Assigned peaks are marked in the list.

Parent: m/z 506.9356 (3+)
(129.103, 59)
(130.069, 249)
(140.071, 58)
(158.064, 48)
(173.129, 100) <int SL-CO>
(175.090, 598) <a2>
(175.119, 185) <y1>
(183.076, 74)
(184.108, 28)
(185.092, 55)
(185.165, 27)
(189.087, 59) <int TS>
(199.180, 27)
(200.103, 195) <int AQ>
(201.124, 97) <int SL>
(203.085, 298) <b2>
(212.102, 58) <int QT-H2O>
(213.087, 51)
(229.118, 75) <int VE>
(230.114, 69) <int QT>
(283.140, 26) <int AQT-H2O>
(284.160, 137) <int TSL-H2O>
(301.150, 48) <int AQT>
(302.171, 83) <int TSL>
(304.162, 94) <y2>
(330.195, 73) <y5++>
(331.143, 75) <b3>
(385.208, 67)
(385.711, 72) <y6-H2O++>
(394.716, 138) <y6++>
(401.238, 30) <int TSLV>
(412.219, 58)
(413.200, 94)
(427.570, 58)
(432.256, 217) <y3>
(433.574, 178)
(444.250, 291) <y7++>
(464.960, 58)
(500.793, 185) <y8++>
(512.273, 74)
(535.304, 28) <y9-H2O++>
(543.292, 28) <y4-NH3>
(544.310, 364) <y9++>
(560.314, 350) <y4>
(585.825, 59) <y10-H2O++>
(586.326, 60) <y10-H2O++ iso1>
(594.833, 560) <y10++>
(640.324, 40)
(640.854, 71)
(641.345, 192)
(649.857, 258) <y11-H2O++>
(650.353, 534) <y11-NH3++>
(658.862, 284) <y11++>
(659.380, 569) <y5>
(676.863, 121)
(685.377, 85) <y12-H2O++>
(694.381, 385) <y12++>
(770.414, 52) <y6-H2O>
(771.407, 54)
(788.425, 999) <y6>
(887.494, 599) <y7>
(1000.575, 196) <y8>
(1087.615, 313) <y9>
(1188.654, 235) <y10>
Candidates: {"MAQTSLVEVQKER": "secure, 99%"}
Modified residues: none; Molecular formula: C63H111N19O22S; Monoisotopic mass: 1517.7872 Da; Mass error: -1.5 ppm; Bond coverage: 12 of 12; Source protein: Testis-expressed protein 13A (TEX13A, Q9BXU3); Protein's organism: Homo sapiens; Order not shown by the fragments: none

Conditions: Taxonomy: Homo sapiens. Enzyme used for proteolysis: trypsin. MS2 fragmentation method: HCD.